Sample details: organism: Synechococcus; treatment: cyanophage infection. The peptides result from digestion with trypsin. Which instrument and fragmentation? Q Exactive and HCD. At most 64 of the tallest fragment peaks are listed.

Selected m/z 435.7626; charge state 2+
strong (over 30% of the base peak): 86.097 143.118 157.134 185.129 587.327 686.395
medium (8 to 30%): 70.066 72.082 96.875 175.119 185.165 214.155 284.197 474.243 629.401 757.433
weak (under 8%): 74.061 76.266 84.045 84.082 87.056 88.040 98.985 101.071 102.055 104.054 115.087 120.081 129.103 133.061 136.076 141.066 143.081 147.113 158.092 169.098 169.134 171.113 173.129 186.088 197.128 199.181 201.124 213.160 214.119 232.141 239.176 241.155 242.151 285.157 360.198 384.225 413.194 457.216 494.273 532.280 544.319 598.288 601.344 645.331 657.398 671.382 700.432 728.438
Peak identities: 86.097 imm. L/I | 185.129 b2 | 143.118 internal AV-CO | 157.134 a2 | 686.395 y6 | 587.327 y5 | 72.082 imm. V | 474.243 y4 | 757.433 y7 | 175.119 y1 | 284.197 b3 | 185.165 internal VL-CO | 101.071 imm. Q | 84.045 imm. Q-NH3 | 232.141 y2 | 213.160 internal VL | 87.056 imm. N | 360.198 y3 | 171.113 internal AV | 158.092 y1-NH3 | 186.088 internal QG | 457.216 y4-NH3
First choice: IAVLNQGR
How sure: confident, 99%
Could also be: none found
Modified residues: none
Molecular formula: C37H67N13O11
Monoisotopic mass: 869.5083 Da
Backbone bonds with an ion: 7 of 7
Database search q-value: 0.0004
Order taken from the database: none